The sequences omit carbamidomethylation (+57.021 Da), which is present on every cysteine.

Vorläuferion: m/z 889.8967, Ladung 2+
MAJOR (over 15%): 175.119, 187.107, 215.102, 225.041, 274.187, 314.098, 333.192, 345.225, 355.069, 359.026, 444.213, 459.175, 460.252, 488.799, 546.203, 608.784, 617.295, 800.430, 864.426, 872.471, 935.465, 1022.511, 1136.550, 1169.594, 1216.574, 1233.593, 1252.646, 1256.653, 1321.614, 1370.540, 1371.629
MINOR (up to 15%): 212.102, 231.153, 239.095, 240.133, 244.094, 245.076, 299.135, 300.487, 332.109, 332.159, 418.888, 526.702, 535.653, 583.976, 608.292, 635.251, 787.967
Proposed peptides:
1) DVEDSPNSAGSM(+15.99)IDAVR, 99%
Modifications: oxidation on M12; Calculated mass: 1777.7789 Da; Backbone bonds with an ion: 11 of 16; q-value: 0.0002; Protein: Myo-inositol-1-phosphate synthase GAPDH-like domain-containing protein (aq_1763, O67641); Protein's organism: Aquifex aeolicus; Measured neutral mass: 1777.779 Da
Fragment matches: 175.119 is y1, 187.107 is a2, 212.102 is internal PN, 215.102 is b2, 245.076 is internal ED, 274.187 is y2, 299.135 is internal SPN, 314.098 is internal EDS-H2O, 332.109 is internal EDS, 345.225 is y3, 459.175 is b4, 460.252 is y4, 546.203 is b5, 608.292 is y12-H2O(2+), 608.784 is y12-NH3(2+), 617.295 is y12(2+), 800.430 is y8-CH4SO, 864.426 is y8, 935.465 is y9, 1022.511 is y10, 1136.550 is y11, 1169.594 is y12-CH4SO, 1216.574 is y12-NH3, 1233.593 is y12

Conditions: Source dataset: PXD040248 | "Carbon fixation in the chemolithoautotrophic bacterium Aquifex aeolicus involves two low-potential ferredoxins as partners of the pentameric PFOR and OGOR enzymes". Sample source (organism): Aquifex aeolicus. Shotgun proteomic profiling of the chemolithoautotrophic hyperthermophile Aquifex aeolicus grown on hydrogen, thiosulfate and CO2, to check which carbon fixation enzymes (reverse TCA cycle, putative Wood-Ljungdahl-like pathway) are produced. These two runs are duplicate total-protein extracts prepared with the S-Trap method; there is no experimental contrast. For digestion, trypsin was used. Mass spectrometer Q Exactive, fragmentation HCD.